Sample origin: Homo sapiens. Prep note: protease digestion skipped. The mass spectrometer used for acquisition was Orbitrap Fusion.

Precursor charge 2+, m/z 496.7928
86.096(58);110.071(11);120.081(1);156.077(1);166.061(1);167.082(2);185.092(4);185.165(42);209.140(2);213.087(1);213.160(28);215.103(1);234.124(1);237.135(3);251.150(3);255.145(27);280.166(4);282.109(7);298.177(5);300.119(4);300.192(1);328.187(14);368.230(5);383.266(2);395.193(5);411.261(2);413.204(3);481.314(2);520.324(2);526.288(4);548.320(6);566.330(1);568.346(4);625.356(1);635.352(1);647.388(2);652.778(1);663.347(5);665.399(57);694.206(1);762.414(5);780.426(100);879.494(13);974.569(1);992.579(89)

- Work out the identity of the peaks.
  y2 +HV 255.145, y3 +I 368.230, y4 +L 481.314, y5 +S 568.346, y6 +P 665.399, y7 +D 780.426, y8 +V 879.494, b2 +IV 213.160, b3 +D 328.187, b6 +PSL 625.356, y2-H2O 237.135, y6-H2O 647.388, y7-H2O 762.414, a2 185.165, a3 300.192, p 992.579, internal PS-H2O 167.082, internal PS 185.092, internal DP 213.087, internal VD 215.103, internal IH 251.150, internal PSL-H2O 280.166, internal DPS-H2O 282.109, internal PSL 298.177, internal DPS 300.119, internal PSLI 411.261, internal DPSL 413.204, internal PSLIH 548.320, immonium L/I 86.096, immonium H 110.071

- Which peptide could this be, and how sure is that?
  IVDPSLIHV (high, 99%)

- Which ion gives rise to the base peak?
  The identity of the m/z 780.426 peak is y7: the last 7 residues (DPSLIHV), charge 1+.